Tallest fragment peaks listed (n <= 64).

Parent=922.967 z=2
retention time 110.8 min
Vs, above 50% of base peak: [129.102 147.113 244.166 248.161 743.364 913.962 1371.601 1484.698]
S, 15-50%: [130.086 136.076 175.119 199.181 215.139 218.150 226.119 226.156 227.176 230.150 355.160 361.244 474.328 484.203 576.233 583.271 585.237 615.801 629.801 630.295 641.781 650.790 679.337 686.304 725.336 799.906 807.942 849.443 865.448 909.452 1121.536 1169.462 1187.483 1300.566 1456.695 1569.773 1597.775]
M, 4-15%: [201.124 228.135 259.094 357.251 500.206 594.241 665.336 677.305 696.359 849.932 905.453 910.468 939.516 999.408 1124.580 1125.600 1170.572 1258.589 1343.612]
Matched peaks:
147.113,y1
248.161,y2
361.244,y3
474.328,y4
807.942,y15++
865.448,y16++
999.408,b9
500.206,b9++
1187.483,b11
594.241,b11++
1300.566,b12
650.790,b12++
1371.601,b13
686.304,b13++
1484.698,b14
1597.775,b15
129.102,y1-H2O
130.086,y1-NH3
230.150,y2-H2O
1169.462,b11-H2O
585.237,b11-H2O++
641.781,b12-H2O++
677.305,b13-H2O++
1343.612,a13
1456.695,a14
1569.773,a15
913.962,p-H2O++
199.181,int(II-CO)
201.124,int(SL)
215.139,int(IT)
227.176,int(II)
Candidate: DDEPERDAATSLAIITK
Reliability: 95%
Intensity explained: 58% | Cleavages seen: 9 of 16 | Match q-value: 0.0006 | Neutral mass: 1843.919 Da | Residues the ladder does not order: E3-A9, T10-S11

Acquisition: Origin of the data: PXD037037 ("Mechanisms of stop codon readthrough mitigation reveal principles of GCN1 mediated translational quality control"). The study's record names Caenorhabditis elegans and Homo sapiens. Digestion was done with trypsin. Spectra were recorded on Q Exactive HF using HCD fragmentation.